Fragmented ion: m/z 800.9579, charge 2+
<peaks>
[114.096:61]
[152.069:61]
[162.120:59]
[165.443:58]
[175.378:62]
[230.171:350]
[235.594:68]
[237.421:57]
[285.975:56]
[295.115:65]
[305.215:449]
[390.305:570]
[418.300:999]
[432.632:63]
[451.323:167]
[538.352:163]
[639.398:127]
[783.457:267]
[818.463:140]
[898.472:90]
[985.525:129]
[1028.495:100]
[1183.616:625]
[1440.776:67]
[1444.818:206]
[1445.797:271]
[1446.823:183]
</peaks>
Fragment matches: 451.323 [y1 +K(tmtpro)]; 538.352 [y2 +S]; 639.398 [y3 +T]; 783.457 [y5 +GS]; 898.472 [y6 +D]; 985.525 [y7 +S]; 1183.616 [y9 +PT]; 418.300 [b1 +(tmtpro)-L]; 818.463 [b5]; 390.305 [a1]; 305.215 [tag ion]
Possible peptides:
1) (tmtpro)-LPTSDGSTSK(tmtpro) 0.99
Chemical formula: C56[13C]14H119N13[15N]4O24; Theoretical neutral mass: 1599.8965 Da; Precursor error: +3.0 ppm; Intensity explained: 68%; Bonds covered: 7 of 9; Source protein: E3 ubiquitin-protein ligase MYCBP2 (Mycbp2, Q7TPH6); Location: 1386-1395; Observed mass: 1599.901 Da

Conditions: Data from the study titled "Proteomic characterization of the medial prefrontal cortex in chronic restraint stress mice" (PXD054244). Biological source: Mus musculus. The sample: material: medial prefrontal cortex. Proteins were proteolysed with trypsin. The data come from Orbitrap Fusion Lumos.